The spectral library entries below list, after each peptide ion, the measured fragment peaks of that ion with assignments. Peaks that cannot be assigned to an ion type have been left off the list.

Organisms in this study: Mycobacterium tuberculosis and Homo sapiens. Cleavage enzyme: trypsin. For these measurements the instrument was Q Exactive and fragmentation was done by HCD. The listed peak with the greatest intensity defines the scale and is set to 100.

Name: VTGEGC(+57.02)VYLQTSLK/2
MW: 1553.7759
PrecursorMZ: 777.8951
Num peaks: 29
101.071 17 Q immonium
102.055 14 E immonium
129.102 35 y1-H2O
130.086 26 y1-NH3
133.043 13 C(cam) immonium
136.076 32 Y immonium
147.112 39 y1
159.076 40 int(TG)
173.128 80 a2
183.113 28 b2-H2O
187.071 43 int(GE)
201.123 48 b2
218.059 20 int(GC(+57.02))
240.134 41 b3-H2O
244.092 22 int(GEG)
258.144 15 b3
260.197 12 y2
288.118 23 int(TGE)
317.126 15 int(GC(+57.02)V)
347.228 30 y3
448.276 51 y4
559.311 18 y5-NH3
576.336 35 y5
689.419 52 y6
852.481 100 y7
951.549 47 y8
1111.581 21 y9
1168.601 44 y10
1354.664 27 y12
Probability correct: 0.99

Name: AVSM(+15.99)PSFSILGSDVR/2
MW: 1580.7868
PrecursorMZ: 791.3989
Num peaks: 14
120.081 47 F immonium
143.118 24 a2
171.112 22 b2
175.119 27 y1
235.074 19 int(SM(+15.99))
240.134 31 b3-H2O
258.144 21 b3
274.187 64 y2
387.167 12 b4-H2O
533.268 20 y5
646.350 22 y6
846.466 21 y8
993.535 15 y9
1177.619 100 y11
Probability correct: 0.99

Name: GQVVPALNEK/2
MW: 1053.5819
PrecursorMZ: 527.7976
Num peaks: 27
101.071 4 Q immonium
129.102 56 y1-H2O
130.086 14 y1-NH3
141.102 7 int(PA-CO)
147.113 20 y1
158.092 4 a2
169.060 28 b2-NH3
169.097 19 int(PA)
186.087 100 b2
197.128 4 int(VP)
244.092 11 int(NE)
258.143 5 y2-H2O
268.129 5 b3-NH3
276.154 4 y2
282.181 9 int(PAL)
285.155 28 b3
336.190 4 y6²⁺
357.177 3 int(LNE)
373.171 7 y3-NH3
390.197 16 y3
396.224 8 int(PALN)
503.282 11 y4
525.265 7 int(PALNE)
574.320 6 y5
654.346 4 y6-NH3
671.371 40 y6
770.440 8 y7
Probability correct: 0.99